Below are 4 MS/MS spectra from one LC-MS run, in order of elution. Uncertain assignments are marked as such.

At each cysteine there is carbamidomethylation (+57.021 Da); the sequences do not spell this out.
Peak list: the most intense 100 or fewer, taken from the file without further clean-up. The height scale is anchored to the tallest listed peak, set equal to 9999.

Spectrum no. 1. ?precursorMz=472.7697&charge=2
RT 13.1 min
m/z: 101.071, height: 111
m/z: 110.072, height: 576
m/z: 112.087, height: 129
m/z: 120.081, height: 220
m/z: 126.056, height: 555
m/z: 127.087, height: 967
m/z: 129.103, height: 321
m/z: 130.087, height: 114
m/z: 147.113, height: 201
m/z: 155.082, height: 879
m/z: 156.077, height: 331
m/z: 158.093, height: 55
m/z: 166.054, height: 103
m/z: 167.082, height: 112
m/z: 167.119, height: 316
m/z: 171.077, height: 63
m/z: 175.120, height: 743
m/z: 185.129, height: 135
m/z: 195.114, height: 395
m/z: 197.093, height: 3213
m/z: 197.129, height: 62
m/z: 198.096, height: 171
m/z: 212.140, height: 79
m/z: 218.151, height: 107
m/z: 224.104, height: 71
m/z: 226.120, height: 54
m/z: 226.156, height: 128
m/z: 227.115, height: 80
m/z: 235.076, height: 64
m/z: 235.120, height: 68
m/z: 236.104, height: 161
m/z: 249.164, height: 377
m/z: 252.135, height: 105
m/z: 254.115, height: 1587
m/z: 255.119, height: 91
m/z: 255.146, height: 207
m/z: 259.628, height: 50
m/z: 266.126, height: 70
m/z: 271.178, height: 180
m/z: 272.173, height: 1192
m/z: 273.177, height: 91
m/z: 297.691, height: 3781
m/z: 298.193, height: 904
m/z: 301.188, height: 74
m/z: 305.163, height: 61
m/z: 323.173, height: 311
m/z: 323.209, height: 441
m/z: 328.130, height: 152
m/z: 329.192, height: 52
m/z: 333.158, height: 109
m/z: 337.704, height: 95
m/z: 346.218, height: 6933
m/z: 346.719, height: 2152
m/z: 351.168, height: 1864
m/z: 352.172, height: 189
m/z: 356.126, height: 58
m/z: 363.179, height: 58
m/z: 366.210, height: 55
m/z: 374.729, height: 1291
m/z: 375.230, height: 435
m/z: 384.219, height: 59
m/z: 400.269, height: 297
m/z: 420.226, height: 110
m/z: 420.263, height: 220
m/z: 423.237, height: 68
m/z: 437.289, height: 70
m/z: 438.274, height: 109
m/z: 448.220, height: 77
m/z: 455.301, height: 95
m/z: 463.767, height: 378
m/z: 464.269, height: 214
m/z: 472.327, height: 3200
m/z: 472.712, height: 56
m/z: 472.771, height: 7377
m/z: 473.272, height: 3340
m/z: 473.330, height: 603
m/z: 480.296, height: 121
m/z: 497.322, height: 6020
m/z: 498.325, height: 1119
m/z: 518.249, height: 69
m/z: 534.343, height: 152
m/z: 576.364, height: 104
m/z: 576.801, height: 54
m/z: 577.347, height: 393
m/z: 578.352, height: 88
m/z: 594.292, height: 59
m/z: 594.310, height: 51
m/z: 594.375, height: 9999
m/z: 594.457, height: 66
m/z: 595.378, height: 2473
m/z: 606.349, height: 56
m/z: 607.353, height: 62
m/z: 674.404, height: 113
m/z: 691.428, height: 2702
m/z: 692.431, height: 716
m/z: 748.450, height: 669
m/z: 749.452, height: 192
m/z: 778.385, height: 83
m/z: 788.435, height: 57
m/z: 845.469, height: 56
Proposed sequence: VN[Ammonia-loss]GPPPKPR (0.75)
Explained peaks:
- y1, 175.120
- y2, 272.173
- y3, 400.269
- y4, 497.322
- y4^2+, 249.164
- y5, 594.375
- y5^2+, 297.691
- y6, 691.428
- y6^2+, 346.218
- y7, 748.450
- y7^2+, 374.729
- y8, 845.469
- y8^2+, 423.237
- b2, 197.093
- b3, 254.115
- b4, 351.168
- b5, 448.220
- y1-NH3, 158.093
- y2-NH3, 255.146
- y4-NH3, 480.296
- y5-NH3, 577.347
- y6-NH3, 674.404
- y6-NH3^2+, 337.704
- b3-H2O, 236.104
- b4-H2O, 333.158
- a3, 226.120
- a4, 323.173
- a5, 420.226
- p-H2O^2+, 463.767
- p^2+, 472.771
- GP-CO internal, 127.087
- GP internal, 155.082
- PP-CO internal, 167.119
- PP internal, 195.114
- PK internal, 226.156
- GPP internal, 252.135
- PPK internal, 323.209
- PPPK internal, 420.263
- imm(R-NH3), 112.087
- b2 iso1, 198.096
- b3 iso1, 255.119
- y2 iso1, 273.177
- y5^2+ iso1, 298.193
- y6^2+ iso1, 346.719
- b4 iso1, 352.172
- y7^2+ iso1, 375.230
- p-H2O^2+ iso1, 464.269
- p^2+ iso1, 473.272
- y4 iso1, 498.325
- y5-NH3 iso1, 578.352
- y5 iso1, 595.378
- y6 iso1, 692.431
- y7 iso1, 749.452

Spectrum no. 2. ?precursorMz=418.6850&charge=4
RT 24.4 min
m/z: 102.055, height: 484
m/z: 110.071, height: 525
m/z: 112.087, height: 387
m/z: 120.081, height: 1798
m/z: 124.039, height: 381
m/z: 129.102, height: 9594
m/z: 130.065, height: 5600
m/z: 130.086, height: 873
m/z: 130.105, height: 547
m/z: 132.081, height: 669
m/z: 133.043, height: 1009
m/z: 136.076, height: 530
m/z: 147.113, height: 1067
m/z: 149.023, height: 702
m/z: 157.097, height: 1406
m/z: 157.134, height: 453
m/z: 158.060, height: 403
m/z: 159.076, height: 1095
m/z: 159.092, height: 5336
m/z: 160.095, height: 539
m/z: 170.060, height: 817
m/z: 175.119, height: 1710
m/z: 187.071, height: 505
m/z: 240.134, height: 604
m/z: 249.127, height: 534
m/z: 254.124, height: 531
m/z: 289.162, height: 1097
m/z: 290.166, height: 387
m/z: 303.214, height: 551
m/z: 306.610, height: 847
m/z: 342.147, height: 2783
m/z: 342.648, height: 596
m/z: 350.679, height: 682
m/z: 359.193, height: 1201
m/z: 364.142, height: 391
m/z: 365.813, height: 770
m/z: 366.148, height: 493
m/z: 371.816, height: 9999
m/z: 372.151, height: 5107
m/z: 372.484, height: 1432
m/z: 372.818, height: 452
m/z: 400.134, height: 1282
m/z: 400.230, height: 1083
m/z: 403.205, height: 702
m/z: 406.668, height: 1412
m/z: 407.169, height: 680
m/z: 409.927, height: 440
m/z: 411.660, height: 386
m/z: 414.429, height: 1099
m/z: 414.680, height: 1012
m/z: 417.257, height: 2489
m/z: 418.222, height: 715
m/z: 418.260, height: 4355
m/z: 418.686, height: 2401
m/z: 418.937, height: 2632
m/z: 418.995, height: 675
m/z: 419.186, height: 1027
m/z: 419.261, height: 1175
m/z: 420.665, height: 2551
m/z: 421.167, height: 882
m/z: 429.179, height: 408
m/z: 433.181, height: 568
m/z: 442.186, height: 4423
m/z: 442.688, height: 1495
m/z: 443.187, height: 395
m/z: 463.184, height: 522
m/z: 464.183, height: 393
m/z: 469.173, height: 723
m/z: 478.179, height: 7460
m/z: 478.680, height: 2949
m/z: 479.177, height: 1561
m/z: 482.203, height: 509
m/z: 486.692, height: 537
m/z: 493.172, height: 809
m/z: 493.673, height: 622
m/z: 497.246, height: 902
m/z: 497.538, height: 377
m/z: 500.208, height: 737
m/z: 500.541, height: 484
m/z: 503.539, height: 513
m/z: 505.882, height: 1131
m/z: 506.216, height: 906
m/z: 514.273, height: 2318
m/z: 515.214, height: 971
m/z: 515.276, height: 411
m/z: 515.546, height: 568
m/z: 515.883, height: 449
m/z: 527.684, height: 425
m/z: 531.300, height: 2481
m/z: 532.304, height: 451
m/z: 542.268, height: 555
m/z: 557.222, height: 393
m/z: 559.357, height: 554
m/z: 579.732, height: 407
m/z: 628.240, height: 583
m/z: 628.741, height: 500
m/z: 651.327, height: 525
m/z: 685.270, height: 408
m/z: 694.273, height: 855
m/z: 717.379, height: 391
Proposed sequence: GVASVCVEDWNNRK, carrying a calcium ion in place of two protons (+37.947 Da) at an undetermined site (0.90)
Explained peaks:
- y1, 147.113
- y2, 303.214
- y4, 531.300
- y5, 717.379
- y5^2+, 359.193
- y11^3+, 482.203
- y12^3+, 505.882
- b2, 157.097
- y1-NH3, 130.086
- y3-NH3, 400.230
- y4-NH3, 514.273
- y5-NH3^2+, 350.679
- a2, 129.102
- p-NH3^4+, 414.429
- p^4+, 418.686
- imm(R-NH3), 112.087
- imm(C(cam)), 133.043
- imm(W), 159.092
- a2 iso1, 130.105
- imm(W) iso1, 160.095
- p-NH3^4+ iso1, 414.680
- p^4+ iso1, 418.937
- p^4+ iso2, 419.186
- y12^3+ iso1, 506.216
- y4-NH3 iso1, 515.276
- y4 iso1, 532.304

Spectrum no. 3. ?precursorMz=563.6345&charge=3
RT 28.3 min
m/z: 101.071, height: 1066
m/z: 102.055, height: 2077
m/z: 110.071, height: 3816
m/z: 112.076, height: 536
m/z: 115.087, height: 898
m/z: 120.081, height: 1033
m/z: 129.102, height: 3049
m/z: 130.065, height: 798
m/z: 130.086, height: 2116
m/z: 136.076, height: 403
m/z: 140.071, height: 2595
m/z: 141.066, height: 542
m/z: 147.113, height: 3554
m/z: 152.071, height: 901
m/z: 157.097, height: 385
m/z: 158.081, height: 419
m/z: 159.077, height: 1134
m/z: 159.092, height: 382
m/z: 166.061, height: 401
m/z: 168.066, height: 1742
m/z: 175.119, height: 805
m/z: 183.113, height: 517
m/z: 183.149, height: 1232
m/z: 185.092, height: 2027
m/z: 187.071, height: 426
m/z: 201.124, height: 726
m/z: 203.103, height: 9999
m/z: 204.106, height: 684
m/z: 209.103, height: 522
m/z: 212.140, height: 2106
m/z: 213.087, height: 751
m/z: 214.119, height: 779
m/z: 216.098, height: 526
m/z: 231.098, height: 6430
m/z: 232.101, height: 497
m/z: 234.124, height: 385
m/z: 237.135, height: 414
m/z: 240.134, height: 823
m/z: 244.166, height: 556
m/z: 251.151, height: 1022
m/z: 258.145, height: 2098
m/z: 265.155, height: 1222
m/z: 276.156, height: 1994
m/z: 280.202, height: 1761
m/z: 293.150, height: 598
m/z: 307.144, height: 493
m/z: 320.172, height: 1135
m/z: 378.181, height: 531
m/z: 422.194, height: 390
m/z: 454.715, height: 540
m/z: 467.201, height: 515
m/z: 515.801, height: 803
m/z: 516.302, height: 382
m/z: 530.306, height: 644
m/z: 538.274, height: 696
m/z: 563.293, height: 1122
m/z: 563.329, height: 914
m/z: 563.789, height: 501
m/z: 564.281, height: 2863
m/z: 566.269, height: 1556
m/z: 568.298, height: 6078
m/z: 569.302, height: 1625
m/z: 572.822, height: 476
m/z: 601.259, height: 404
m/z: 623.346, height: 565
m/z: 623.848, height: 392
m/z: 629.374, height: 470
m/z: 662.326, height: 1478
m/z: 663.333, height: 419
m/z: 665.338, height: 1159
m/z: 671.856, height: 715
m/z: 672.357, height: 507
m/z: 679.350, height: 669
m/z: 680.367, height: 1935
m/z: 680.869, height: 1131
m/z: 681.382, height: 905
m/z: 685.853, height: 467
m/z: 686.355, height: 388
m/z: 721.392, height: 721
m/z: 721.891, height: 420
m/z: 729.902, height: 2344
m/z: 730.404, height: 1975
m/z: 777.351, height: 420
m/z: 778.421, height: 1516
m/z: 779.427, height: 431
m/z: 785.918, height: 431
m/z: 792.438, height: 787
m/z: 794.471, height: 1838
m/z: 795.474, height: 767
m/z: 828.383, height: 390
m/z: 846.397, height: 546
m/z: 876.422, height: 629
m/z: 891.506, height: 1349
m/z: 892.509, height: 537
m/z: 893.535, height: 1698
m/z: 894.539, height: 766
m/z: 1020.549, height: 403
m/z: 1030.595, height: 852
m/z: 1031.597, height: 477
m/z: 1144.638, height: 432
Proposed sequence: no confident match

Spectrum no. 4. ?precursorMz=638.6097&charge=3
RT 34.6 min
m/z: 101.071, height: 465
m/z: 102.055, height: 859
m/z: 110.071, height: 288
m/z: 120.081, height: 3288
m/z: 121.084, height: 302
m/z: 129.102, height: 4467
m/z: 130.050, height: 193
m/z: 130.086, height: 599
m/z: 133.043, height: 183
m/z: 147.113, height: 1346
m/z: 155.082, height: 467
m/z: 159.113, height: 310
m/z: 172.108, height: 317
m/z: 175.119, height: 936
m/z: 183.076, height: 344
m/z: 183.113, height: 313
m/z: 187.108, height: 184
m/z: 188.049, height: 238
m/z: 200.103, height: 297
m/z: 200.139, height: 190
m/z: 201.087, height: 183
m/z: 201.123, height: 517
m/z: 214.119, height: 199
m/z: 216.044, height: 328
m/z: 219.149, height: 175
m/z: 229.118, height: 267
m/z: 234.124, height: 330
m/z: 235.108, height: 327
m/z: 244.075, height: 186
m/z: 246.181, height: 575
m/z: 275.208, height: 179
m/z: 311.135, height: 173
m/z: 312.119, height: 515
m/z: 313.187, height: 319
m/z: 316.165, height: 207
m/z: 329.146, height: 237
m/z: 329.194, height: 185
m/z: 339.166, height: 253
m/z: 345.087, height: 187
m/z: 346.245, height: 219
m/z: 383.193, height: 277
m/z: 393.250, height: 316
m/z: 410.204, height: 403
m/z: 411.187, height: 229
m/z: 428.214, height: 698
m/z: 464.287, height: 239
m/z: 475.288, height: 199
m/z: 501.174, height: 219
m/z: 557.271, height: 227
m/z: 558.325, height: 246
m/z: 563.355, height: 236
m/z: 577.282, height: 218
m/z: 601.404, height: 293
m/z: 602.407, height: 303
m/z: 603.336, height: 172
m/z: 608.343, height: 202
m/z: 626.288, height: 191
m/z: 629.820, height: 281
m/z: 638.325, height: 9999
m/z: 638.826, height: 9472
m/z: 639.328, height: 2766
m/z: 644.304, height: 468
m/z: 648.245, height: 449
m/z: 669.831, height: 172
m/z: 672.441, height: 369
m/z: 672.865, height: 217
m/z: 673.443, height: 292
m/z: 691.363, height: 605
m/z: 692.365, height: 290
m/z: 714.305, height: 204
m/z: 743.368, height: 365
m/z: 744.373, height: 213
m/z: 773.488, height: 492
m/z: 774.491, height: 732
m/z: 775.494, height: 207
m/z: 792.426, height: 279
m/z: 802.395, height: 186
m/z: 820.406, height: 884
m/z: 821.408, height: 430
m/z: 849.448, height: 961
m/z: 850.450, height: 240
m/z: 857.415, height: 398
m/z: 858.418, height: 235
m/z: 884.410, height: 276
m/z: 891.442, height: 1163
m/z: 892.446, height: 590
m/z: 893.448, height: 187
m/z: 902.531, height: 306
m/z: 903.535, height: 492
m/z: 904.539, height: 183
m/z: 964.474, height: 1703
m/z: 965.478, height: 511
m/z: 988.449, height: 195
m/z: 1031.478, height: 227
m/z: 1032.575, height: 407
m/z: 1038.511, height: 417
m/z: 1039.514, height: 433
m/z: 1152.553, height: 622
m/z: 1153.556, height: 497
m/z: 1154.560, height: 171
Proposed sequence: HM[Oxidation]SEFM[Oxidation]ECNLDELVK (0.35)
Explained peaks:
- y1, 147.113
- y2, 246.181
- y5, 603.336
- b4, 501.174
- b5, 648.245
- y1-H2O, 129.102
- y1-NH3, 130.086
- imm(E), 102.055
- imm(H), 110.071
- imm(F), 120.081
- imm(C(cam)), 133.043
- imm(F) iso1, 121.084

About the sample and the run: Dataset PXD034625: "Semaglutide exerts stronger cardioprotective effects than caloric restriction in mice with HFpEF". The sample material stems from Mus musculus. Proteins from plasma digested with trypsin, peptides fractionated offline (Dionex Ultimate 3000), separated by Easy-nLC 1200 and measured on Orbitrap Exploris 480 or Q Exactive HF; DDA library runs, DIA for samples. Sample conditions: material: blood plasma. The sample was digested using trypsin. Acquired with HCD fragmentation.